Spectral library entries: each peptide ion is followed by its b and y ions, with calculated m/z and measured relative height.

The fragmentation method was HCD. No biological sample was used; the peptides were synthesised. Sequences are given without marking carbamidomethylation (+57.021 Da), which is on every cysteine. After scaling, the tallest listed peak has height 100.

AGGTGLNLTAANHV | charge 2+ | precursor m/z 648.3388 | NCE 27
> (129.066, 6%) (b2)
> (186.087, 7%) (b3)
> (255.145, 20%) (y2)
> (287.135, 21%) (b4)
> (344.156, 14%) (b5)
> (369.188, 16%) (y3)
> (440.225, 30%) (y4)
> (511.262, 42%) (y5)
> (555.799, 10%) (y11^2)
> (571.283, 11%) (b7)
> (584.309, 13%) (y12^2)
> (612.310, 100%) (y6)
> (684.367, 12%) (b8)
> (725.394, 46%) (y7)
> (839.437, 91%) (y8)
> (856.452, 5%) (b10)
> (952.521, 26%) (y9)
> (1009.543, 42%) (y10)

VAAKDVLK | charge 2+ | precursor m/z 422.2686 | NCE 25
> (147.113, 34%) (y1)
> (171.113, 48%) (b2)
> (242.150, 4%) (b3)
> (260.197, 6%) (y2)
> (337.216, 29%) (y6^2)
> (359.265, 17%) (y3)
> (370.245, 2%) (b4)
> (372.734, 100%) (y7^2)
> (474.292, 10%) (y4)
> (485.272, 19%) (b5)
> (584.340, 14%) (b6)
> (602.387, 14%) (y5)
> (673.424, 87%) (y6)
> (697.424, 21%) (b7)
> (744.461, 43%) (y7)

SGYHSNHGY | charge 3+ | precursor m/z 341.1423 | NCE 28
> (145.061, 9%) (b2)
> (182.081, 25%) (y1)
> (223.095, 4%) (b4^2)
> (239.103, 29%) (y2)
> (357.651, 100%) (y6^2)
> (376.162, 21%) (y3)
> (392.162, 3%) (b7^2)
> (420.673, 3%) (b8^2)
> (439.183, 23%) (y7^2)
> (445.183, 6%) (b4)
> (467.694, 59%) (y8^2)
> (490.204, 7%) (y4)
> (577.237, 46%) (y5)
> (646.258, 2%) (b6)
> (714.295, 28%) (y6)